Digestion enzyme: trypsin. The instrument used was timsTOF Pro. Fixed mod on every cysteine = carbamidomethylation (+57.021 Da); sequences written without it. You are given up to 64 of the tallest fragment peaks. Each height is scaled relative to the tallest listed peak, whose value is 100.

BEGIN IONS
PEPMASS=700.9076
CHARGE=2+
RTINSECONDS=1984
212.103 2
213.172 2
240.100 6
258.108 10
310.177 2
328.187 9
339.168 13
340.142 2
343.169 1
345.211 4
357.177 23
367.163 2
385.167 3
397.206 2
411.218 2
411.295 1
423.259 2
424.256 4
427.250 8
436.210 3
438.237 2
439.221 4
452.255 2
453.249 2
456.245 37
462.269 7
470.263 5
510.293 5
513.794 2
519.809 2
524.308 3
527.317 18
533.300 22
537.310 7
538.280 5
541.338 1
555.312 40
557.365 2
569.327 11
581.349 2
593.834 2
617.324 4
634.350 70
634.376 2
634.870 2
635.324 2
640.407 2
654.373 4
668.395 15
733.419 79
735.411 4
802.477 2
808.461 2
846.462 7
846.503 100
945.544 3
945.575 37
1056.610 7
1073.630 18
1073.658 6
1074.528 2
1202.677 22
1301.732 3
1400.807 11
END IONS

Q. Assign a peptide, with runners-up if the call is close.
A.
1) VVEQVIVTASTVR 0.99

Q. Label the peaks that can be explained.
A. 258.108 -> int(EQ), 310.177 -> b3-H2O+, 328.187 -> b3+, 339.168 -> int(VEQ-H2O), 357.177 -> int(VEQ), 438.237 -> b4-H2O+, 439.221 -> b4-NH3+, 456.245 -> b4+, 462.269 -> y4+, 470.263 -> int(EQVI), 527.317 -> a5+, 533.300 -> y5+, 537.310 -> y10++, 538.280 -> b5-NH3+, 555.312 -> b5+, 617.324 -> y6-NH3+, 634.350 -> y6+, 668.395 -> b6+, 733.419 -> y7+, 846.503 -> y8+, 945.575 -> y9+, 1056.610 -> y10-NH3+, 1073.630 -> y10+, 1202.677 -> y11+, 1301.732 -> y12+, 1400.807 -> parent+

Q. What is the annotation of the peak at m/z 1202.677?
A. The annotation at m/z 1202.677 is y11+, which stands for the last 11 residues (EQVIVTASTVR), charge 1+.

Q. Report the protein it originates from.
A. TonB-dependent receptor (CCNA_00210, A0A0H3C4Q2), residues 32 to 44.

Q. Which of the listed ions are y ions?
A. y4, y5, y6, y7, y8, y9, y10, y11 and y12.

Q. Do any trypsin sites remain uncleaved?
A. Missed sites: 0.